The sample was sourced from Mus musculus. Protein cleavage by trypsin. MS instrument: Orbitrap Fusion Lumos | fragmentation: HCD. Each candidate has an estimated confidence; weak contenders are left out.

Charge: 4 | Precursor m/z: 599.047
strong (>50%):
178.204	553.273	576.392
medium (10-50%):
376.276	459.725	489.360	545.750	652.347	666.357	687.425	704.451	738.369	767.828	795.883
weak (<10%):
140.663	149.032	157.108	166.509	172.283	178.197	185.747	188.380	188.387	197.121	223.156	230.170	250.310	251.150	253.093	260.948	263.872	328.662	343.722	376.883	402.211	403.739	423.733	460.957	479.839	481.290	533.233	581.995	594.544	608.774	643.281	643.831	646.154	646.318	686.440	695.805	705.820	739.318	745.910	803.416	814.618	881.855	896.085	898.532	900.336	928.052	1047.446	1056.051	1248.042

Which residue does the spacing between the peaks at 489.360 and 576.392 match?
Taking the difference yields 87.032, in agreement with serine (S), residue mass 87.032.

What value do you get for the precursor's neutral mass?
2392.159 Da [(m/z − 1.00728) × 4].

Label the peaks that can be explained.
y1+ +K[+229.1629]	376.28
y2+ +L	489.36
y3+ +S	576.39
y4+ +Q	704.45
y6+ +GH	898.53
y11++	652.35
y13++ +GD	738.37
y14++ +D	795.88
b5+	553.27
b6+ +I	666.36
b7+ +H	803.42
b7++	402.21
b8++ +D	459.73
b10++ +GD	545.75
y4-H2O+	686.44
y4-NH3+	687.43
y4-H2O++	343.72
y11-NH3++	643.83
b12-H2O++	608.77
b14-H2O++	695.81
b15-H2O++	739.32
b16-H2O++	767.83
parent-H2O++++	594.54
IH-CO internal	223.16
IH internal	251.15
HD internal	253.09
tag ion	230.17

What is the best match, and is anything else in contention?
RPPSDIHDGDGSSSSGHQSLK[+229.1629], 0.99